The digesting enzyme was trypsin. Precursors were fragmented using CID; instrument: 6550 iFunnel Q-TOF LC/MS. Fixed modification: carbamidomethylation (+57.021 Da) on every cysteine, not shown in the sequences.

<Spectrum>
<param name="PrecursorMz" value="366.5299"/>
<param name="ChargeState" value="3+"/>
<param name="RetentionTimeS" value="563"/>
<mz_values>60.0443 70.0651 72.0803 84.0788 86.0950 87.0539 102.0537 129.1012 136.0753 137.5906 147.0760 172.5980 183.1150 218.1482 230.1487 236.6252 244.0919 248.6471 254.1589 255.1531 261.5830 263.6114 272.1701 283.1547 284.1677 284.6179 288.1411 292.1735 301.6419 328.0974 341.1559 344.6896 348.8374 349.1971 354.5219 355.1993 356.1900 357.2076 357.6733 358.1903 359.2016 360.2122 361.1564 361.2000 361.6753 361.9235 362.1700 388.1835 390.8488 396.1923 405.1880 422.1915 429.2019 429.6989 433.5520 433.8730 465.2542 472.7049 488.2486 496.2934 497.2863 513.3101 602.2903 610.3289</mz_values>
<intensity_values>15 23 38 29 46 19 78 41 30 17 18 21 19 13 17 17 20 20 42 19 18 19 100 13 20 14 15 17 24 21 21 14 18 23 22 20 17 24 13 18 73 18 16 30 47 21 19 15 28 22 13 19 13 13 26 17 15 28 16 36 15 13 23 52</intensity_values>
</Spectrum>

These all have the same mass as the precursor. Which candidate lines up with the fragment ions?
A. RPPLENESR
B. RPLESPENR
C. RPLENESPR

Answer C: RPLENESPR. Matches (b and y ions) = 1 for A, 4 for B and 8 for C.

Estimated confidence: high, 98%
Peak assignments:
60.0443: imm S
70.0651: imm P
86.0950: imm L/I
87.0539: imm N
102.0537: imm E
248.6471: b4^2
254.1589: b2
272.1701: y2
359.2016: y3
361.6753: b6-NH3^2
405.1880: b7-NH3^2
488.2486: y4
496.2934: b4
602.2903: y5
610.3289: b5